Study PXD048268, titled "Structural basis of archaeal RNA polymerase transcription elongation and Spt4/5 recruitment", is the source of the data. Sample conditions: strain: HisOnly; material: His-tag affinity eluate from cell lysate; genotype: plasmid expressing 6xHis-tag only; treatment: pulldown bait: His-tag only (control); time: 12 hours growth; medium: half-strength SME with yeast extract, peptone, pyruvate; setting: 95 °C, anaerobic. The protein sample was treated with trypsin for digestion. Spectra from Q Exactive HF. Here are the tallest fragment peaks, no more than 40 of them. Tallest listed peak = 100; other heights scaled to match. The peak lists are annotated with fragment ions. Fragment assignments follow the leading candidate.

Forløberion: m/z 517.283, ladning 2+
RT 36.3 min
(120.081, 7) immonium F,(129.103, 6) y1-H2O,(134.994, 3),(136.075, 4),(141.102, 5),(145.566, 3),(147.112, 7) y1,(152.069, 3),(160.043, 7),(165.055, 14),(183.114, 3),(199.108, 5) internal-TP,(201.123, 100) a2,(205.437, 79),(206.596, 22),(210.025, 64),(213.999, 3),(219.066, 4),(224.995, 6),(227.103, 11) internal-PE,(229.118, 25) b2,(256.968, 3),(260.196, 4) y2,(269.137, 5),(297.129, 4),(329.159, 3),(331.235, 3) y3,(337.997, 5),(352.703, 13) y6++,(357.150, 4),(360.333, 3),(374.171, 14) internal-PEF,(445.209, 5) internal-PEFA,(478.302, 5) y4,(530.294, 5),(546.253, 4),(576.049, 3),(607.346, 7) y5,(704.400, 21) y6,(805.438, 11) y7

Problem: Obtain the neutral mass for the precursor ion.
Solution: By the relation M = (m/z − 1.00728) × 2, M is 1032.551 Da.

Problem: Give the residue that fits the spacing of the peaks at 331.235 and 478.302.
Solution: Gap of 147.067 observed, consistent with residue mass 147.068 for phenylalanine (F).

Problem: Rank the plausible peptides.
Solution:
* DITPEFALK | confident, 99%